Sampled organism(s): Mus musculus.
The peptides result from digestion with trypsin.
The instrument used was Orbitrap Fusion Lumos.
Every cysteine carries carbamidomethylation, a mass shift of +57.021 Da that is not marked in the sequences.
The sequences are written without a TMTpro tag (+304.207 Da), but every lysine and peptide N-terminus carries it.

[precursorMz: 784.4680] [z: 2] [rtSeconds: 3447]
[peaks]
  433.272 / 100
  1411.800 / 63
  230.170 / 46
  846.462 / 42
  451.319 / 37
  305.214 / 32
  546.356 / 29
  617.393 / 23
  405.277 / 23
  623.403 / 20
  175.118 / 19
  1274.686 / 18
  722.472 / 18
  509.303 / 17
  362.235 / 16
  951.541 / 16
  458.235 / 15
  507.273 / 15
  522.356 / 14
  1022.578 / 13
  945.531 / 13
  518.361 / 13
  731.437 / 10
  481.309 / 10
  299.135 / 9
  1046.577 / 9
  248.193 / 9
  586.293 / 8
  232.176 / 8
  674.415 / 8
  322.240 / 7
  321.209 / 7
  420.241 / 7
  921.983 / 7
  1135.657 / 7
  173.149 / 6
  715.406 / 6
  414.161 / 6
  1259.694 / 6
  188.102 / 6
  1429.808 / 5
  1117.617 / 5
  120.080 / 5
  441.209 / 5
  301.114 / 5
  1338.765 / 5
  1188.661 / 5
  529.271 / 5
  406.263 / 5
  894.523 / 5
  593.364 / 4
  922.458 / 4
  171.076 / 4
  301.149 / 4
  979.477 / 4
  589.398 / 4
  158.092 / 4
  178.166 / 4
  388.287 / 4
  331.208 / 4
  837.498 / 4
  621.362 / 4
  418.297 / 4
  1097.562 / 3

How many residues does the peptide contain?
A total of 10 residues.

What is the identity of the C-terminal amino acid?
The residue is lysine (K).

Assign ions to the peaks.
451.319 y1, 522.356 y2, 623.403 y3, 722.472 y4, 837.498 y5, 894.523 y6, 951.541 y7, 1022.578 y8, 1135.657 y9, 433.272 b1, 546.356 b2, 617.393 b3, 674.415 b4, 731.437 b5, 846.462 b6, 945.531 b7, 1046.577 b8, 1117.617 b9, 405.277 a1, 518.361 a2, 589.398 a3, 301.114 AGGD internal, 305.214 whole tag

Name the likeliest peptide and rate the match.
{"QIAGGDVTAK": "99%"}

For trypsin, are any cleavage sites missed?
Zero missed sites.

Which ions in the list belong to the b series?
b1, b2, b3, b4, b5, b6, b7, b8 and b9.

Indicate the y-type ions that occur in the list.
y1, y2, y3, y4, y5, y6, y7, y8 and y9.